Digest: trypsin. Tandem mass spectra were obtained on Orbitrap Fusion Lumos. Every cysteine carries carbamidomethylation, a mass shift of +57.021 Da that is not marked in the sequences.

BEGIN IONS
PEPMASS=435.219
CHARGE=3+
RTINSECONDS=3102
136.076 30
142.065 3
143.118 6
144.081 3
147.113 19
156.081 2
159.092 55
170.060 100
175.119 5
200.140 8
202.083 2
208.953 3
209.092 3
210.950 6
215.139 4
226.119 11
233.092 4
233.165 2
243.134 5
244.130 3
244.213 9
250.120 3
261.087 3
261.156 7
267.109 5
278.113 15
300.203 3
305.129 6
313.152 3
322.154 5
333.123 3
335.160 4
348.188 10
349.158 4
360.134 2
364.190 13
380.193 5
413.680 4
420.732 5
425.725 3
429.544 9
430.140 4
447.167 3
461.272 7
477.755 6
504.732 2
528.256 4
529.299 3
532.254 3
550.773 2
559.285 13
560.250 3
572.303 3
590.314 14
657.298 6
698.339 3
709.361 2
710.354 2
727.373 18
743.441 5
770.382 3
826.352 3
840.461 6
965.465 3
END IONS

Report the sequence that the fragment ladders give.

For the precursor at m/z 435.219 in charge state 3+, the neutral mass is 1302.635 Da.

y ladder from the C-terminus, baseline water + proton = 19.018:
y1 147.113: +128.095 = K
y2 261.156: +114.043 = N
y3 348.188: +87.032 = S
y4 461.272: +113.084 = L/I
y5 590.314: +129.042 = E
y6 727.373: +137.059 = H
y7 840.461: +113.088 = L/I
From the last y ion to the intact peptide (MH+): 463.18 = a stretch that the mass alone does not identify

Putting the steps together: (463.18 Da)LHELSNK. This is not a full sequence. Read L as L or I.

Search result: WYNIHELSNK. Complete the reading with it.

The gap of 463.18 is WYN, calculated 463.186.
Its calculated mass is 1302.636 Da, and the precursor gives 1302.635.

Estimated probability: 0.99
Peak assignments: 136.076 Imm-Y, 147.113 y1, 159.092 Imm-W, 202.083 int(SN), 215.139 int(EL-CO), 243.134 int(EL), 244.130 y2-NH3, 250.120 int(YN-CO), 261.156 y2, 267.109 int(HE), 278.113 int(YN), 322.154 a2, 348.188 y3, 349.158 b5-NH3 2+, 364.190 y6 2+, 380.193 int(IHE), 413.680 b6-NH3 2+, 420.732 y7 2+, 429.544 precursor-NH3 3+, 447.167 b3-NH3, 461.272 y4, 477.755 y8 2+, 528.256 int(YNIH), 550.773 y9-NH3 2+, 559.285 y9 2+, 560.250 b4-NH3, 572.303 y5-H2O, 590.314 y5, 709.361 y6-H2O, 710.354 y6-NH3, 727.373 y6, 826.352 b6-NH3, 840.461 y7